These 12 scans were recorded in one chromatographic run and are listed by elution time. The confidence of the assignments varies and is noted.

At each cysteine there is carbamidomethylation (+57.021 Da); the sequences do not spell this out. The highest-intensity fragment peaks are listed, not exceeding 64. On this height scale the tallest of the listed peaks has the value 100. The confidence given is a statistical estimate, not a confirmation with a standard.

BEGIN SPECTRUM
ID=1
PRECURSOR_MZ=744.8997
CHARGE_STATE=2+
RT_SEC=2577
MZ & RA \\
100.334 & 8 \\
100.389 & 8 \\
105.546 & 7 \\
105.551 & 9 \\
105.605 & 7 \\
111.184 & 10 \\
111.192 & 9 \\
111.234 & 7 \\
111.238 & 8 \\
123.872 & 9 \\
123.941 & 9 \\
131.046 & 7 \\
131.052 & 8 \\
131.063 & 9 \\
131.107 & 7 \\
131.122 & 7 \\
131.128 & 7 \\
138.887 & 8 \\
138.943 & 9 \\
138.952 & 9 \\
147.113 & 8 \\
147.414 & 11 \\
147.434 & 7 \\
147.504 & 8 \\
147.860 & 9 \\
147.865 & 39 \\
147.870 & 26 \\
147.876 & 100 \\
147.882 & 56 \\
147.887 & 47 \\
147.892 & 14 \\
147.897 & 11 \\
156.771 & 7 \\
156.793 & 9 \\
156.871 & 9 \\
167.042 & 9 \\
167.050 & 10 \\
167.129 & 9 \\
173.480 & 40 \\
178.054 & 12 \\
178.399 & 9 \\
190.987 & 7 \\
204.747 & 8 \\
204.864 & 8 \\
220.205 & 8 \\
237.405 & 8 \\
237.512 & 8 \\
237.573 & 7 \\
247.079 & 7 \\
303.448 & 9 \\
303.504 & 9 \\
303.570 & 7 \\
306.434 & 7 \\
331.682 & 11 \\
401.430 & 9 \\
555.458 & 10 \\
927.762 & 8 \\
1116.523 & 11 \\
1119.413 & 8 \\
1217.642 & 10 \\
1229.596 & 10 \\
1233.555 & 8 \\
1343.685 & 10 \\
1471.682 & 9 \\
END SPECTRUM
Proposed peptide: ATVTEAEREEIIK (90%)
Monoisotopic mass: 1487.7831 Da
Annotation:
- 147.113: y1
- 1116.523: b10
- 1217.642: y10
- 1229.596: b11

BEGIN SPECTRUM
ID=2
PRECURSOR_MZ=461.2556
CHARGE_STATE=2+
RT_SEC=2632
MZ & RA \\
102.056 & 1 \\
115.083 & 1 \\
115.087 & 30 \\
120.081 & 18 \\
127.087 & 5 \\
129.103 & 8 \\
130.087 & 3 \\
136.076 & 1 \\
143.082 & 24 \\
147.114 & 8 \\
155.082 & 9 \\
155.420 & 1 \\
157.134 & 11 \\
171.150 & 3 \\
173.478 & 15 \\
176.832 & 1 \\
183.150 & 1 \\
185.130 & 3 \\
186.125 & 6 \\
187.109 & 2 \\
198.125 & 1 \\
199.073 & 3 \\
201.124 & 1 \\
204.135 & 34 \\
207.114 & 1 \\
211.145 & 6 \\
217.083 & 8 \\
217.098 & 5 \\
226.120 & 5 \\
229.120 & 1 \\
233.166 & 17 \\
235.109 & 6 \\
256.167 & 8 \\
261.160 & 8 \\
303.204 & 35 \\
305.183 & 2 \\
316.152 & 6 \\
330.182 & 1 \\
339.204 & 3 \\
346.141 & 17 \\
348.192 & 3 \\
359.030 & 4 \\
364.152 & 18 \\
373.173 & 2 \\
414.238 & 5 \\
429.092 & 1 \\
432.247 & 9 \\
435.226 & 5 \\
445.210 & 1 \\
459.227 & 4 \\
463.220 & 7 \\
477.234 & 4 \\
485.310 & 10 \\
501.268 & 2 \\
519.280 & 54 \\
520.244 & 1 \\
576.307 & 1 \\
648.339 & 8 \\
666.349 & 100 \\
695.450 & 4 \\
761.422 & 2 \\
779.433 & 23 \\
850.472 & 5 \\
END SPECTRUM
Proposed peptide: AAIFSEVGK (99%)
Monoisotopic mass: 920.4967 Da
Annotation:
- 102.056: immonium E
- 115.087: a2
- 120.081: immonium F
- 129.103: y1-H2O
- 130.087: y1-NH3
- 143.082: b2
- 147.114: y1
- 157.134: internal AI-CO
- 185.130: internal AI
- 186.125: y2-H2O
- 187.109: y2-NH3
- 199.073: internal SE-H2O
- 201.124: internal EV-CO
- 204.135: y2
- 207.114: internal FS-CO
- 217.083: internal SE
- 217.098: internal FS-H2O
- 229.120: internal EV
- 233.166: internal IF-CO
- 235.109: internal FS
- 256.167: b3
- 261.160: internal IF
- 303.204: y3
- 316.152: internal SEV
- 330.182: internal IFS-H2O
- 346.141: internal FSE-H2O
- 348.192: internal IFS
- 364.152: internal FSE
- 373.173: internal SEVG
- 414.238: y4-H2O
- 432.247: y4
- 463.220: internal FSEV
- 477.234: internal IFSE
- 501.268: y5-H2O
- 519.280: y5
- 648.339: y6-H2O
- 666.349: y6
- 761.422: y7-H2O
- 779.433: y7
- 850.472: y8

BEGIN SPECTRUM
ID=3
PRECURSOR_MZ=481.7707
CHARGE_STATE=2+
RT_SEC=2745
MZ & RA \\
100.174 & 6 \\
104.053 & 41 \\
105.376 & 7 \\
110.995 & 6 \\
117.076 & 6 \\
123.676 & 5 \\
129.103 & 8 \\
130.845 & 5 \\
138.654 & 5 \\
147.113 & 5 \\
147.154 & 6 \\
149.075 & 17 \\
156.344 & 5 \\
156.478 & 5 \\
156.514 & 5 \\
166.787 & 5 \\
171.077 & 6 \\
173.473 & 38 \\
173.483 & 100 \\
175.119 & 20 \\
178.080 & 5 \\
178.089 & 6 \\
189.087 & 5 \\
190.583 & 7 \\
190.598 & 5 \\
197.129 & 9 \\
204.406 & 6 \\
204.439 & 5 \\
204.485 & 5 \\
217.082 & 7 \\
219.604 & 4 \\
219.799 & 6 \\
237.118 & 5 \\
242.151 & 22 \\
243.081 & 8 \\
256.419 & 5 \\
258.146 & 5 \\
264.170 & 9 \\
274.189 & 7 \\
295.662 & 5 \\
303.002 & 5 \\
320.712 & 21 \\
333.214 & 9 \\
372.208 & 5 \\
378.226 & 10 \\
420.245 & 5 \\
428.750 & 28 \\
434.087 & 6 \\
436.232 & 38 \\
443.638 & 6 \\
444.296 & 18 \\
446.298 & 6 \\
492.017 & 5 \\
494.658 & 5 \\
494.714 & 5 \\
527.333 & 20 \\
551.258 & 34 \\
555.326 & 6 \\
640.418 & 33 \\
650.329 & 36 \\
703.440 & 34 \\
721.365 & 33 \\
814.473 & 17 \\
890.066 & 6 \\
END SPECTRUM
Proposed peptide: MQSGLLSVK (90%)
Monoisotopic mass: 961.5267 Da
Annotation:
- 104.053: immonium M
- 129.103: y1-H2O
- 147.113: y1
- 243.081: b2-NH3
- 333.214: y3
- 446.298: y4
- 703.440: y7
- 814.473: y8-NH3
Probably co-isolated: GALAVDGGFR, 2+, precursor 481.76. Ions: y1 175.119, b3 242.151, y4 436.232, y5 551.258, y6 650.329, y7 721.365

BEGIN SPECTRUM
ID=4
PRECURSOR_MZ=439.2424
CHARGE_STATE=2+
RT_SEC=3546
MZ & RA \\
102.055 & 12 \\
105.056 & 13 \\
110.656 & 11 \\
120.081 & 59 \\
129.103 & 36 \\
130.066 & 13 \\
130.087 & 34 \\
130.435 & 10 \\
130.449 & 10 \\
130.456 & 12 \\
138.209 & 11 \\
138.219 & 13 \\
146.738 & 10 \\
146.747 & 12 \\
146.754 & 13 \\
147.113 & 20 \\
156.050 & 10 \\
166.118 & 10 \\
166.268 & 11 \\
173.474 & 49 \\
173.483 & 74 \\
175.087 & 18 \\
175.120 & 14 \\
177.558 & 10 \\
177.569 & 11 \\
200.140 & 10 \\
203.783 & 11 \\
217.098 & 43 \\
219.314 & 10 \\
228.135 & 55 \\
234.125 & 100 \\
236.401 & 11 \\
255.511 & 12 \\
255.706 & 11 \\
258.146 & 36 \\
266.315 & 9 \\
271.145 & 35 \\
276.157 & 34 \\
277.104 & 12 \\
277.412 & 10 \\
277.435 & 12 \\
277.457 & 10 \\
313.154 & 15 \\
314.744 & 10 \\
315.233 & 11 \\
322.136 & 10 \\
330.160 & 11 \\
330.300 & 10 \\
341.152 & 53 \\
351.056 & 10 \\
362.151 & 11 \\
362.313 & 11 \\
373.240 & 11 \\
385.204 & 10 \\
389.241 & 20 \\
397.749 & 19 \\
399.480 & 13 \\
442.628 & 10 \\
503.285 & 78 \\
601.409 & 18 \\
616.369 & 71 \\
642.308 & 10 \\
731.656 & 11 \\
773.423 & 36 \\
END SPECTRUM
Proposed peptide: NFLNLEK (98%)
Monoisotopic mass: 876.4705 Da
Annotation:
- 102.055: immonium E
- 120.081: immonium F
- 129.103: y1-H2O
- 130.087: y1-NH3
- 147.113: y1
- 234.125: a2
- 258.146: y2-H2O
- 276.157: y2
- 389.241: y3
- 503.285: y4
- 616.369: y5

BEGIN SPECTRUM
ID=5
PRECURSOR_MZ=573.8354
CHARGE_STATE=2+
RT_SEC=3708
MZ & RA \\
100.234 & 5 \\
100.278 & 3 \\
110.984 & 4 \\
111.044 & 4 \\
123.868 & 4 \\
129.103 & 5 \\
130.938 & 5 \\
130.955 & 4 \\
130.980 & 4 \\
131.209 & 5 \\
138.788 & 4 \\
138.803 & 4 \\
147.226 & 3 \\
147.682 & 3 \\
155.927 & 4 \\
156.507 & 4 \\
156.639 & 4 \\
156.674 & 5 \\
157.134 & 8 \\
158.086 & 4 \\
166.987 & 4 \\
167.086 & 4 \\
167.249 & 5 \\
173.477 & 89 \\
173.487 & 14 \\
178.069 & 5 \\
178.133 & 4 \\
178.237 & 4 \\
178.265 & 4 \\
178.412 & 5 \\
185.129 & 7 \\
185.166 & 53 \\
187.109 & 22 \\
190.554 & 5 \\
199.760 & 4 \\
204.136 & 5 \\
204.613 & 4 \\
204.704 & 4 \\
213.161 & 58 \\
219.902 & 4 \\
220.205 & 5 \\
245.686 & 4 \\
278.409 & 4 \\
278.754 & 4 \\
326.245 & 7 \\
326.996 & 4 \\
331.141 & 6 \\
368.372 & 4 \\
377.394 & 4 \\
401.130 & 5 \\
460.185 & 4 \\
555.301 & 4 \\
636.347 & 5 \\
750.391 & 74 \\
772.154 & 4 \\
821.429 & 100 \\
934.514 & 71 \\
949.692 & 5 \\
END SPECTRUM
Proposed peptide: IVIAGGSGFIGR (90%)
Monoisotopic mass: 1145.6557 Da
Annotation:
- 157.134: internal IA-CO
- 185.129: internal IA
- 185.166: a2
- 213.161: b2
- 326.245: b3
- 636.347: y6
- 750.391: y8
- 821.429: y9
- 934.514: y10

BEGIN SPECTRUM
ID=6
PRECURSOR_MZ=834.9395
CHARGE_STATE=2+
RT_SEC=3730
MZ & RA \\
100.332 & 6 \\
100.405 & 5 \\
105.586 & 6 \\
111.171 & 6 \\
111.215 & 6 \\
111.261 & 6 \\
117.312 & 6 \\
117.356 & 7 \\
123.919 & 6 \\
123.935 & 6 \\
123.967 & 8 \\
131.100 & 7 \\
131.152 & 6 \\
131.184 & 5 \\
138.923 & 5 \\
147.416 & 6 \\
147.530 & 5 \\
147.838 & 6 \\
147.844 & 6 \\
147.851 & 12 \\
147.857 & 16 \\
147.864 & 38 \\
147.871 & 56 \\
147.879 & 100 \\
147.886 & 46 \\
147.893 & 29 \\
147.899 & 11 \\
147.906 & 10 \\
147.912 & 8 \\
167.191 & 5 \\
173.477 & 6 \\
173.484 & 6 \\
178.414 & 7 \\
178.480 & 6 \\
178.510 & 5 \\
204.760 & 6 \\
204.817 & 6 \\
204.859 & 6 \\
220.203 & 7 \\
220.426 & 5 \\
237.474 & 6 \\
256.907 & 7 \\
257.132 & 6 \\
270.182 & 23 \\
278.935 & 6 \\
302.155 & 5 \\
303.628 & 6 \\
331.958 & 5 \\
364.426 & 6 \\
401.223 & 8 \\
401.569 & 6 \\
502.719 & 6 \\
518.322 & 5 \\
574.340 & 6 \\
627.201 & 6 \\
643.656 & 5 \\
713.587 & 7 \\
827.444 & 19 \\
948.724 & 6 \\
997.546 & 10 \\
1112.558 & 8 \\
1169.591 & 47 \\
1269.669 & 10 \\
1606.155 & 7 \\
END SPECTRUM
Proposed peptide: VVAMVGDGINDAPALAR (90%)
Monoisotopic mass: 1667.8665 Da
Annotation:
- 270.182: b3
- 401.223: b4
- 827.444: y8
- 997.546: y10
- 1169.591: y12

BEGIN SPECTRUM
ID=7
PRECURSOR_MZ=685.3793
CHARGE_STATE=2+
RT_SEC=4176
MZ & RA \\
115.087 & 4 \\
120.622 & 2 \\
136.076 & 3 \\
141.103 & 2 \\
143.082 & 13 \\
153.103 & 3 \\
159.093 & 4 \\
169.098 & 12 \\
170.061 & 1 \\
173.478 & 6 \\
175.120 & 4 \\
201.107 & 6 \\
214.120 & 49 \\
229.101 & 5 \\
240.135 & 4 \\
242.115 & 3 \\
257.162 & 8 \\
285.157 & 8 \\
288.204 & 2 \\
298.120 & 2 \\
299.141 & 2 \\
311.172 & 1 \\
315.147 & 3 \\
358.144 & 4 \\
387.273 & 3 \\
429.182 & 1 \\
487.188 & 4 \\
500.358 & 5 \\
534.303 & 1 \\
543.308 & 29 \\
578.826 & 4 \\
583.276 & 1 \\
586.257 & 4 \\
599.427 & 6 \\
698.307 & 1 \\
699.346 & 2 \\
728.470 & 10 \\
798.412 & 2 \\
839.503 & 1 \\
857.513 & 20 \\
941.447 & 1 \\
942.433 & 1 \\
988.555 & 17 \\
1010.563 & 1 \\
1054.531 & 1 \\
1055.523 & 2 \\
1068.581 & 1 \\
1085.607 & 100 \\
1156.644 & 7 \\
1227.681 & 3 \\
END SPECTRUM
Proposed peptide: AAAAPMEEVIVLR (99%)
Monoisotopic mass: 1368.7435 Da
Annotation:
- 115.087: a2
- 141.103: internal AP-CO
- 143.082: b2
- 169.098: internal AP
- 175.120: y1
- 201.107: internal PM-CO
- 214.120: b3
- 229.101: internal PM
- 240.135: internal AAP
- 257.162: a4
- 285.157: b4
- 288.204: y2
- 311.172: internal AAAP
- 358.144: internal PME
- 387.273: y3
- 429.182: internal APME
- 487.188: internal PMEE
- 500.358: y4
- 534.303: y9-H2O^2
- 543.308: y9^2
- 578.826: y10^2
- 586.257: internal PMEEV
- 599.427: y5
- 699.346: internal PMEEVI
- 728.470: y6
- 839.503: y7-H2O
- 857.513: y7
- 988.555: y8
- 1068.581: y9-NH3
- 1085.607: y9
- 1156.644: y10
- 1227.681: y11

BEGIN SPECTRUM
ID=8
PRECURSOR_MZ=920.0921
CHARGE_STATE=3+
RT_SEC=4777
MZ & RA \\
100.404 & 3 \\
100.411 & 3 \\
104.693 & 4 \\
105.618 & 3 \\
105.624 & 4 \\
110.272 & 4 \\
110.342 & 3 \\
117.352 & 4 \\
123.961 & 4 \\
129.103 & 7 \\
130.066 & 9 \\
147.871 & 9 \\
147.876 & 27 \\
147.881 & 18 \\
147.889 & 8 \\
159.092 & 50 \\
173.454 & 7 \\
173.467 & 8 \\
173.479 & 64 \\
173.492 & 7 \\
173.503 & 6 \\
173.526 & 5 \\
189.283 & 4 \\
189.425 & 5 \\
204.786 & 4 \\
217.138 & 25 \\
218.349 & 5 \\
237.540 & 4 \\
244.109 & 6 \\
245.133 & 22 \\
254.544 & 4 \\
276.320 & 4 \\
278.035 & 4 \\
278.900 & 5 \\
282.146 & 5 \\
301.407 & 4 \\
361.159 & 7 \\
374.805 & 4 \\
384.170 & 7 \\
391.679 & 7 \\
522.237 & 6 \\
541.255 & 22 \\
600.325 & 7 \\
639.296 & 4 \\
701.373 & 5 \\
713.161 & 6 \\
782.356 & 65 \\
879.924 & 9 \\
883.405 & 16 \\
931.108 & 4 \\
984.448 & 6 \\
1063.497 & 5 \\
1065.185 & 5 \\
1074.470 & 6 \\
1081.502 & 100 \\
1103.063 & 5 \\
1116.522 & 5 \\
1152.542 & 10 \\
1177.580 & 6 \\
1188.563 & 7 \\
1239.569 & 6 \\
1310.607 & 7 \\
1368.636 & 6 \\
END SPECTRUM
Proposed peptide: MIVANATGCSSIWGASAPTTPYCTNK (90%)
Monoisotopic mass: 2757.2561 Da
Annotation:
- 129.103: y1-H2O
- 159.092: immonium W
- 217.138: a2
- 244.109: internal WG
- 245.133: b2
- 391.679: y6^2
- 522.237: y4
- 541.255: y9^2
- 600.325: b6
- 701.373: b7
- 782.356: y6
- 883.405: y7
- 984.448: y8
- 1063.497: y9-H2O
- 1074.470: b11-H2O
- 1081.502: y9
- 1152.542: y10
- 1239.569: y11
- 1310.607: y12

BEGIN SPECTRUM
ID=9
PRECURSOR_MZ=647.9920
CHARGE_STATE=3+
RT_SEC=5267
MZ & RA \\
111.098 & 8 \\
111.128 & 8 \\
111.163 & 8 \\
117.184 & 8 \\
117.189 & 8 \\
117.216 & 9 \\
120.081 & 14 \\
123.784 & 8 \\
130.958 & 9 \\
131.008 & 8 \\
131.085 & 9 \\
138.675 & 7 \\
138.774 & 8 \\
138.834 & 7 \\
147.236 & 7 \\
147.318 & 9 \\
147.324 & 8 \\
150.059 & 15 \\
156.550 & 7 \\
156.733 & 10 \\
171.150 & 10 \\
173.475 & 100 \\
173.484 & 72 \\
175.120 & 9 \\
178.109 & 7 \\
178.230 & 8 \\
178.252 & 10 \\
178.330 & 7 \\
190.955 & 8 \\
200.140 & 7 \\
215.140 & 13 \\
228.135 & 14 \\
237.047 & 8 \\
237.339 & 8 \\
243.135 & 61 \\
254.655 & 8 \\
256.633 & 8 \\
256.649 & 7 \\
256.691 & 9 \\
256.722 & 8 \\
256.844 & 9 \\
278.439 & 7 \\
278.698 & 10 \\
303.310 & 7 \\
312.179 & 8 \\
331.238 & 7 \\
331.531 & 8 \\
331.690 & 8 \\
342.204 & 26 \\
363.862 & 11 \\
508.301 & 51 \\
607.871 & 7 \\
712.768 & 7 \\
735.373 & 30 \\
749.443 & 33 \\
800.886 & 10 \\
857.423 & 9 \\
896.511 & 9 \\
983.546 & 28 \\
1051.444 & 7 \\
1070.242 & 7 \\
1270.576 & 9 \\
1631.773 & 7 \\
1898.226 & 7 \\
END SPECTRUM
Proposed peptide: IEVMPTCQSFGALPVHR (99%)
Monoisotopic mass: 1940.9601 Da
Annotation:
- 120.081: immonium F
- 175.120: y1
- 215.140: a2
- 243.135: b2
- 254.655: y4^2
- 312.179: y2
- 342.204: b3
- 508.301: y4
- 735.373: y13^2
- 749.443: y7
- 800.886: y14^2
- 896.511: y8
- 983.546: y9

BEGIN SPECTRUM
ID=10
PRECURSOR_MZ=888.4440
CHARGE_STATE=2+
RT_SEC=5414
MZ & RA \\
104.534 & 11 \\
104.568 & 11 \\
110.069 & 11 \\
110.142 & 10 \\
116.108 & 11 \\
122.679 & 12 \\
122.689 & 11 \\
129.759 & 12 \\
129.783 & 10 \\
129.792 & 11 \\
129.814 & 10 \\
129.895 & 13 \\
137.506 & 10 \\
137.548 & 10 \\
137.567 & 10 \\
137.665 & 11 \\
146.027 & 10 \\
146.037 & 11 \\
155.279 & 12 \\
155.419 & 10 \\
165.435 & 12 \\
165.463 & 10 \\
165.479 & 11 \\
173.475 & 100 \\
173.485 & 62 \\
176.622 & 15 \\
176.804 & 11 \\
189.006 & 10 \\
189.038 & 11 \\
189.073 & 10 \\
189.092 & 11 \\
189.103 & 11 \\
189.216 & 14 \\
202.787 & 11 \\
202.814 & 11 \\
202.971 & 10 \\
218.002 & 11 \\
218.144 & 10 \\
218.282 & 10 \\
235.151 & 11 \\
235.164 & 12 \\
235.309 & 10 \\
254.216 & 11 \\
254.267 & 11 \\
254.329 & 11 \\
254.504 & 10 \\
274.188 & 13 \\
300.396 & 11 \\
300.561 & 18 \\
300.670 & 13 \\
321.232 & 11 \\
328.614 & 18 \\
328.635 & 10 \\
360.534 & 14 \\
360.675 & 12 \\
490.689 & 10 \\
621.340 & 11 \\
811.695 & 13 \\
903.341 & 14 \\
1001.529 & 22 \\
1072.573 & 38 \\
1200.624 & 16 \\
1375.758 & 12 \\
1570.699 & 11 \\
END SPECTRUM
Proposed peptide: ALEFDGAAIEALDVEGR (60%)
Annotation:
- 1001.529: y9
- 1072.573: y10
- 1200.624: y12

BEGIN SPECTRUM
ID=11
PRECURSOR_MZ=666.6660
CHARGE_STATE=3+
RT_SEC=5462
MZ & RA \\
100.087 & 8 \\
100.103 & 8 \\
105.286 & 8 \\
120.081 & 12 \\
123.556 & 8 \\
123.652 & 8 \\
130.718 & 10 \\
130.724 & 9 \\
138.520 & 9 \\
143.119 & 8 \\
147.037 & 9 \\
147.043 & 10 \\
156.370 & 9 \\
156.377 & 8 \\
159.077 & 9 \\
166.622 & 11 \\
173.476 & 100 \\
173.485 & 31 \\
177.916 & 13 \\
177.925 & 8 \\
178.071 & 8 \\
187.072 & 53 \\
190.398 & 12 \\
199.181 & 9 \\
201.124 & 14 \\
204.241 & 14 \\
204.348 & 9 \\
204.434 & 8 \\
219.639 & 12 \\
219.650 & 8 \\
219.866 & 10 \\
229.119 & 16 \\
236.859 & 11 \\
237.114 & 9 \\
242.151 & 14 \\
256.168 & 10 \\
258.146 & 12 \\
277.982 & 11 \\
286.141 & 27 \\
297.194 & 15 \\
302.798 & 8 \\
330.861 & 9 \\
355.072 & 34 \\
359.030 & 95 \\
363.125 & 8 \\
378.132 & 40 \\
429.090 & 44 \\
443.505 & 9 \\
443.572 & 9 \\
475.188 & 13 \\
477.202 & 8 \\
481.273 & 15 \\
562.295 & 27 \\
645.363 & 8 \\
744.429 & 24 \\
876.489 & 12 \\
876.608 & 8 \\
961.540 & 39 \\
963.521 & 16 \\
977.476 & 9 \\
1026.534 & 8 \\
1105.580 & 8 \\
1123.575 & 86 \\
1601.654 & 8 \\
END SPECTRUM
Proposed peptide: GEVLFDDVPSALQDDHLK (60%)
Annotation:
- 120.081: immonium F
- 159.077: a2
- 187.072: b2
- 258.146: a3
- 286.141: b3
- 378.132: internal FDD
- 477.202: internal FDDV
- 562.295: y10^2
- 1026.534: y9
- 1105.580: y10-H2O
- 1123.575: y10

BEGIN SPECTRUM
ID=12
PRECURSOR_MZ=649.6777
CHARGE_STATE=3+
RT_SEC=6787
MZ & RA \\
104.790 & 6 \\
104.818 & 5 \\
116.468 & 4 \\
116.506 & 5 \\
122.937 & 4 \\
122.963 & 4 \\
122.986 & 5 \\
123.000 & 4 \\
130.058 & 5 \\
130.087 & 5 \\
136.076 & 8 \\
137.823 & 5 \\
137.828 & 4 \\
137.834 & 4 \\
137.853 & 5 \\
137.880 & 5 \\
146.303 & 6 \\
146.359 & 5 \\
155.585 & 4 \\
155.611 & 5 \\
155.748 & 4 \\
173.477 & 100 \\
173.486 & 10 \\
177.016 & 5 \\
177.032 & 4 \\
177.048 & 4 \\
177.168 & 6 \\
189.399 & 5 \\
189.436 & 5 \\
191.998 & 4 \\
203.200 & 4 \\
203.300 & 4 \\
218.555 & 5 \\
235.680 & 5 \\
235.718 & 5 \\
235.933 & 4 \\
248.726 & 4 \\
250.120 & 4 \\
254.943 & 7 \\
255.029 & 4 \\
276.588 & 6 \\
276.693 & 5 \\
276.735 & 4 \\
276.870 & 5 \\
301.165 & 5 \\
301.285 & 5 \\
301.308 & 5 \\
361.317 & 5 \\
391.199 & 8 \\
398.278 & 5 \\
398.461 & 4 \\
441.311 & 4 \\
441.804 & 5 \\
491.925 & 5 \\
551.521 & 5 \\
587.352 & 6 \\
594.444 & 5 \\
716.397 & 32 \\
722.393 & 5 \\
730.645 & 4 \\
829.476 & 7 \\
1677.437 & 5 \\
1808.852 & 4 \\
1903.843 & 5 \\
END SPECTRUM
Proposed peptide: ELNKAGVDQYIEALEVR (60%)
Annotation:
- 136.076: immonium Y
- 587.352: y5
- 716.397: y6
- 829.476: y7

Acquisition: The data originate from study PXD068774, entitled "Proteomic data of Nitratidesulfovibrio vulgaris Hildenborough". The material is from Nitratidesulfovibrio vulgaris str. Hildenborough. The study examines how the sulfonamide antibiotic sulfamethoxazole (SMX) affects the physiology and proteome of the sulfate-reducing bacterium Nitratidesulfovibrio vulgaris Hildenborough, which transforms SMX anaerobically. Triplicate cultures grown on hydrogen plus acetate with sulfate, with or without 100 µM SMX, and SMX cultures grown with lactate and sulfate were harvested in stationary phase for label-free shotgun proteomics. Sample details: strain: Hildenborough DSM 644; material: whole cell pellet; treatment: no sulfamethoxazole; dose: 0 µM; medium: hydrogen, acetate, sulfate; time: day 31, late stationary phase; extract: tryptic digest of crude extract. Digestion enzyme: trypsin. MS/MS on Orbitrap Fusion, fragmentation by HCD.